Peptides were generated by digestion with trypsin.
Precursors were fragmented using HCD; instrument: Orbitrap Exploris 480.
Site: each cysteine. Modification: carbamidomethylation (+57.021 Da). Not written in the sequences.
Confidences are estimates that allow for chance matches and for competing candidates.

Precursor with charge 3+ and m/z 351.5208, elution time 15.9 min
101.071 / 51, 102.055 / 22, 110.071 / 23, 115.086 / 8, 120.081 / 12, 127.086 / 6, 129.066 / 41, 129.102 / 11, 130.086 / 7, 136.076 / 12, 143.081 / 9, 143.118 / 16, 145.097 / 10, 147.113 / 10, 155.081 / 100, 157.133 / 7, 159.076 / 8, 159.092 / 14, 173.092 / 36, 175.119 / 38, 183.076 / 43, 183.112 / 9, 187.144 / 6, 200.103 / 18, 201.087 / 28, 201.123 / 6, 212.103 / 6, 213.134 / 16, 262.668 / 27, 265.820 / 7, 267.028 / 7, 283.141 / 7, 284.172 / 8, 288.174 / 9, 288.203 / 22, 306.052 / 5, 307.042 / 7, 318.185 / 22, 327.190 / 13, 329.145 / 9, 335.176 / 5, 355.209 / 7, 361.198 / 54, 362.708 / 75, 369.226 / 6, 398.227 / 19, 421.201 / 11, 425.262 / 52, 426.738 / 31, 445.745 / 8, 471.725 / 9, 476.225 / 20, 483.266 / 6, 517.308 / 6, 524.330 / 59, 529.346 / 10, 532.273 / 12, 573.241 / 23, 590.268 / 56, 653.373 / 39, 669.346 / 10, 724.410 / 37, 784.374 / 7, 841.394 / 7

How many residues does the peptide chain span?
The peptide has 10 residues.

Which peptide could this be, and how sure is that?
EAGAAEVHIR
Certainty: secure, 99%
Not ruled out: none

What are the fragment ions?
internal AG-CO: 101.071
a1: 102.055
immonium H: 110.071
internal AA-CO: 115.086
internal AG: 129.066
internal AA: 143.081
a2: 173.092
y1: 175.119
b2-H2O: 183.076
internal AGA: 200.103
b2: 201.087
y3 2+: 213.134
y4 2+: 262.668
y7 3+: 265.820
y2: 288.203
y5-H2O 2+: 318.185
y5 2+: 327.190
b4: 329.145
y6 2+: 362.708
y7 2+: 398.227
y3: 425.262
y8 2+: 426.738
y4: 524.330
y5: 653.373
y6: 724.410
Another precursor seems to contribute: LTGDWQAHK (3+), giving y1 147.113, y2 284.172, y3 355.209, y4 483.266, y5 669.346, y6 784.374, y7 841.394